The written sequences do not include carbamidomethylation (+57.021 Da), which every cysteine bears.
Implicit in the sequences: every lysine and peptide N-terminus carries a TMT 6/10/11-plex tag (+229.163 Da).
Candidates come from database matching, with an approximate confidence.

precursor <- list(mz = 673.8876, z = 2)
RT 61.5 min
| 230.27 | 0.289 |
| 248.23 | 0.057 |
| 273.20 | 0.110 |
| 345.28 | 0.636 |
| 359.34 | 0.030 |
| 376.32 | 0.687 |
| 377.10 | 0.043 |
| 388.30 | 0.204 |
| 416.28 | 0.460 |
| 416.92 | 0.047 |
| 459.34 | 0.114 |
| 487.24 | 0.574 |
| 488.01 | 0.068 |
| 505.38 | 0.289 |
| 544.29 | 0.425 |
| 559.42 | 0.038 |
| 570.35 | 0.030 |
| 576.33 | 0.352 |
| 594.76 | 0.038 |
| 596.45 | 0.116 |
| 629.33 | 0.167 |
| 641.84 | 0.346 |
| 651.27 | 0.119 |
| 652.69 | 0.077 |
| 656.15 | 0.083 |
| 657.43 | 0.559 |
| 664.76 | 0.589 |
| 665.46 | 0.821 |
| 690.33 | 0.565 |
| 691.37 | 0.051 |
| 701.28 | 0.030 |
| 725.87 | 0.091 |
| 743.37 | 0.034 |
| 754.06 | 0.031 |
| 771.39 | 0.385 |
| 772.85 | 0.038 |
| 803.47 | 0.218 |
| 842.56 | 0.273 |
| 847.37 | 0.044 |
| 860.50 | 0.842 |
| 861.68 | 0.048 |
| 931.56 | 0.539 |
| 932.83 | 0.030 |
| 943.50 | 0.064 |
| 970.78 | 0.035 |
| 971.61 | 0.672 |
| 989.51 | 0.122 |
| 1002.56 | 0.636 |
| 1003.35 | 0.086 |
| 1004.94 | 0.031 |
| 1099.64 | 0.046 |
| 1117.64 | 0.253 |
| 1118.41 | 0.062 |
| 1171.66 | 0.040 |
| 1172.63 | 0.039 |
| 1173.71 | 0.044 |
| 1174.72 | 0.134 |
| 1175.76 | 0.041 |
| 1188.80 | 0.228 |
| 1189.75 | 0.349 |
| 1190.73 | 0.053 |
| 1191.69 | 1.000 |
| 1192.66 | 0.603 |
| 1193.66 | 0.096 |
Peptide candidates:
1) DAAGLNAEK, 99%
Modified residues: only the fixed ones | Molecular formula: C52[13C]8H101N13[15N]2O19 | Error: -0.1 ppm | Share of listed intensity explained: 61% | From protein: Glutamate dehydrogenase (PAPYR_7442, A0ABQ8UCY7) | Residues: 268-276 | Cleavage: one end was not made by the enzyme | Order taken from the database: none
Annotation: {"b1": 345.28, "y1-NH3": 359.34, "y1": 376.32, "a2": 388.30, "b2": 416.28, "a3": 459.34, "b3": 487.24, "y2": 505.38, "b4": 544.29, "y3-NH3": 559.42, "y3": 576.33, "b5": 657.43, "p-H2O(2+)": 664.76, "y4": 690.33, "y4 isotope": 691.37, "a6": 743.37, "b6": 771.39, "y5": 803.47, "b7 or y6-H2O": 842.56, "y6": 860.50, "y6 isotope": 861.68, "y7": 931.56, "a8": 943.50, "b8": 971.61, "y8": 1002.56}

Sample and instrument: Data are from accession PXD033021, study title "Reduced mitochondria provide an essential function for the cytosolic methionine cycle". The sample derives from Paratrimastix pyriformis. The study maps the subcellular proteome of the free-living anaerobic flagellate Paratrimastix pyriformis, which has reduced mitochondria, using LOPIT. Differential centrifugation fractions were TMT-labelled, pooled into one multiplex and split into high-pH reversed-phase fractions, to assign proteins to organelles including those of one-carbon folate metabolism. Conditions of this sample: material: cells; tmt channels: differential centrifugation subcellular fractions (LOPIT). Digestion protease: trypsin. Instrument: Orbitrap Fusion; fragmentation: CID. Fragments were measured at unit resolution, so match them within 0.5 m/z.